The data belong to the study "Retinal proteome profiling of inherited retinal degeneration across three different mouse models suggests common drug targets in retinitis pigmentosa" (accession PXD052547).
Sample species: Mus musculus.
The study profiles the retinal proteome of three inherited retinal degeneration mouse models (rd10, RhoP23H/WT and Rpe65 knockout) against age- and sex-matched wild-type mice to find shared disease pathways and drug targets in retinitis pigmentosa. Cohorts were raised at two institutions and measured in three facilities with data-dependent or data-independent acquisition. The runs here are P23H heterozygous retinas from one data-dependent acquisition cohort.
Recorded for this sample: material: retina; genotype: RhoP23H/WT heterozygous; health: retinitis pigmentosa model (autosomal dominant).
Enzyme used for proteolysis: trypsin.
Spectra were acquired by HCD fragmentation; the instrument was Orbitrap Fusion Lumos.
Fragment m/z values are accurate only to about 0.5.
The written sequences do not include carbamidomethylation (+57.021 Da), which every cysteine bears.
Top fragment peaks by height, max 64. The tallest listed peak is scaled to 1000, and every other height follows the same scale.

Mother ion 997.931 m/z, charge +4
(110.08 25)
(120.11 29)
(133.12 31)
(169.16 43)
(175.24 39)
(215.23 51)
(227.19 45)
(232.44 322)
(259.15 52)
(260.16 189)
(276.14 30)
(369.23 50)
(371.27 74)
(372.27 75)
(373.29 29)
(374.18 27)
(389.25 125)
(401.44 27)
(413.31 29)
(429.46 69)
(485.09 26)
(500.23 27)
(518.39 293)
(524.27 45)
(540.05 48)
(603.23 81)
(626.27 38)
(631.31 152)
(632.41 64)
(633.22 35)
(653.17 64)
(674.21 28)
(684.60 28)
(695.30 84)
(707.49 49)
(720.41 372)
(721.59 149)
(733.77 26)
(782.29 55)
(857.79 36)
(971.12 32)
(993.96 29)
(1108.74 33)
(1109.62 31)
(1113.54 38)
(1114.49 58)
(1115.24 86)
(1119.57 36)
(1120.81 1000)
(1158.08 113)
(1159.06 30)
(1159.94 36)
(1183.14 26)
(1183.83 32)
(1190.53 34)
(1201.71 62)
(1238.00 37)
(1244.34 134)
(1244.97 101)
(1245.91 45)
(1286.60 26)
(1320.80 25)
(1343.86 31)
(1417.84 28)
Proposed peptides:
- CVEELPEWNFDGSSTFQSEGSNSDMYLHPVAMFR + a sodium ion in place of a proton (+21.982 Da) (site open) (confidence 0.40)
- another sequence or form (confidence 0.60)
Observed mass: 3987.695 Da
Peak identities:
110.08,Imm-H
120.11,Imm-F
133.12,a(1)
175.24,y(1)
227.19,y(3) 2+
260.16,b(2)
371.27,b(3)-H2O
389.25,b(3)
500.23,b(4)-H2O
518.39,b(4)
524.27,y(4)
603.23,a(5)
631.31,b(5)
632.41,b(5) isotope
720.41,y(6)
721.59,y(6) isotope
971.12,y(17) 2+
1108.74,y(19) 2+
1158.08,y(30) 3+
1244.34,y(32) 3+
1286.60,b(10)-H2O